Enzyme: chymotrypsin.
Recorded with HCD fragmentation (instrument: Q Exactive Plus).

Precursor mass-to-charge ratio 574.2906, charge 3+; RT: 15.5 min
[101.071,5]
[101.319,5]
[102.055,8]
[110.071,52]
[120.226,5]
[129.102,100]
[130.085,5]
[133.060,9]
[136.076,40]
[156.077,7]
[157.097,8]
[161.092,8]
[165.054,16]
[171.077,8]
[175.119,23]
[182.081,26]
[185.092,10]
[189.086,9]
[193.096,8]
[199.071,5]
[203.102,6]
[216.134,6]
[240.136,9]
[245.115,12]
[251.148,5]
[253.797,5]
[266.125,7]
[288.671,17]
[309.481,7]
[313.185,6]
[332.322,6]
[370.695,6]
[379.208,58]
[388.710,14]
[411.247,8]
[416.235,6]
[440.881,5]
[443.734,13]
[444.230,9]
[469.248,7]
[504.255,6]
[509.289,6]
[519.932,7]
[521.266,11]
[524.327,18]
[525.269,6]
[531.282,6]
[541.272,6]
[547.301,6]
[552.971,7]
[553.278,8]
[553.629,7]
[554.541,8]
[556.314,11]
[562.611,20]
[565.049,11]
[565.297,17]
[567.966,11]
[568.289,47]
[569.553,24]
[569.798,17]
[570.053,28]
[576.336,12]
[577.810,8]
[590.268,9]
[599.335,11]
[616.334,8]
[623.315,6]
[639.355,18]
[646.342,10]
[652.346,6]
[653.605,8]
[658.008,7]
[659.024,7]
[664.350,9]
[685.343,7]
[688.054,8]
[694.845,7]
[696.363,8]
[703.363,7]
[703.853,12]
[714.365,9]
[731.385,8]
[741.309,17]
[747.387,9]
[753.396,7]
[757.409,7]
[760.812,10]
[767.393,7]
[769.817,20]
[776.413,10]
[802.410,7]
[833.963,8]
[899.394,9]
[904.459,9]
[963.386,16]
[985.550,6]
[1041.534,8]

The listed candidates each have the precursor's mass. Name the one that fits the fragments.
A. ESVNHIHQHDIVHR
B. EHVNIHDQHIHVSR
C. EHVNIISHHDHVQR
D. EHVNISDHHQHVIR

Best fit: A
Compare the matched b and y ions: 12 for A, 1 for B, 1 for C and 4 for D.

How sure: 99%
Explained peaks: [(379.208, "IHQ internal"), (110.071, "imm. H"), (568.289, "p-H2O 3+"), (175.119, "y1"), (639.355, "y5"), (524.327, "y4"), (388.710, "y6 2+"), (443.734, "y7-H2O 2+"), (521.266, "y8 2+"), (646.342, "y10 2+"), (776.413, "y6"), (904.459, "y7"), (590.268, "b10-H2O 2+"), (189.086, "a2"), (444.230, "y7-NH3 2+"), (102.055, "a1"), (577.810, "y9 2+"), (411.247, "y3"), (1041.534, "y8"), (694.845, "y11-NH3 2+"), (703.363, "y11 2+"), (199.071, "b2-H2O"), (101.071, "imm. Q")]